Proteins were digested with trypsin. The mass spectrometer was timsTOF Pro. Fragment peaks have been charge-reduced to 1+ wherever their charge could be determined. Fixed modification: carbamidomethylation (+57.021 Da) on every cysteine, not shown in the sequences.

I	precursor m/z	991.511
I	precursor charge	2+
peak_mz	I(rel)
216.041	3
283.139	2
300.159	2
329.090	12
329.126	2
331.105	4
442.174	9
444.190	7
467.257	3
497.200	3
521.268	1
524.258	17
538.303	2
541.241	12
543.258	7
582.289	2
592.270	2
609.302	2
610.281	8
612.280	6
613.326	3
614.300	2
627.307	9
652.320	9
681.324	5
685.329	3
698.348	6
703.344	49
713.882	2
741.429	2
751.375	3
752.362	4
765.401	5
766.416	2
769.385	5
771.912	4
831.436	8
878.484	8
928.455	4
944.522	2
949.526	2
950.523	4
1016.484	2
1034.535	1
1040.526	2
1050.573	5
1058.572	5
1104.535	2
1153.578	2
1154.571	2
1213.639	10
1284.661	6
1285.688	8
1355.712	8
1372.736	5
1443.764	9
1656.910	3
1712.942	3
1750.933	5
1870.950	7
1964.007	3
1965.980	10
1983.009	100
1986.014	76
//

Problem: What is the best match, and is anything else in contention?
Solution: SGSPANLAAYTALLQPHDR
P(correct): 0.99

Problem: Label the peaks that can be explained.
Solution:
- y4, 524.258
- y10, 1213.639
- b7, 627.307
- y5, 652.320
- b7-NH3, 610.281
- y12, 1355.712
- y7, 878.484
- b8, 698.348
- y11, 1284.661
- b8-NH3, 681.324
- y16, 1750.933
- b9, 769.385
- y9, 1050.573
- y6, 765.401
- b9-NH3, 752.362
- b6-NH3, 497.200
- b9-H2O, 751.375
- b7-H2O, 609.302
- int PAN, 283.139
- b11-NH3, 1016.484
- int PANLAA, 538.303
- y8, 949.526
- b12, 1104.535

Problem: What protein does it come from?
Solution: Serine hydroxymethyltransferase, mitochondrial (Shmt2, Q9CZN7), residues 142 to 160.

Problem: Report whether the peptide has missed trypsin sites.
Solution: Zero.